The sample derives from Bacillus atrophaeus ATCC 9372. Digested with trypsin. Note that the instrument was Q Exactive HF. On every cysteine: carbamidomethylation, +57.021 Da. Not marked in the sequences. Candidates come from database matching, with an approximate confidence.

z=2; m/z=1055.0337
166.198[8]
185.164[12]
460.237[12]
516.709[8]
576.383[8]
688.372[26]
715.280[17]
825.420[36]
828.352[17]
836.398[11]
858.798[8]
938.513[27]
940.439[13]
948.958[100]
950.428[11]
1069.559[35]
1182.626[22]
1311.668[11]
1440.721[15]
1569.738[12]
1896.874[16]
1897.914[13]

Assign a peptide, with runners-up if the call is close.
* IVPETEEEIMLHNTAVQR	high

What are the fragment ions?
y16^2+: 948.958
y7: 825.420
y9: 1069.559
y8: 938.513
y6: 688.372
y10: 1182.626
y16: 1896.874
y12: 1440.721
y16-NH3^2+: 940.439
a2: 185.164
y13: 1569.738
y11: 1311.668

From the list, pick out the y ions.
y6, y7, y8, y9, y10, y11, y12, y13 and y16.

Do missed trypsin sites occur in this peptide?
No.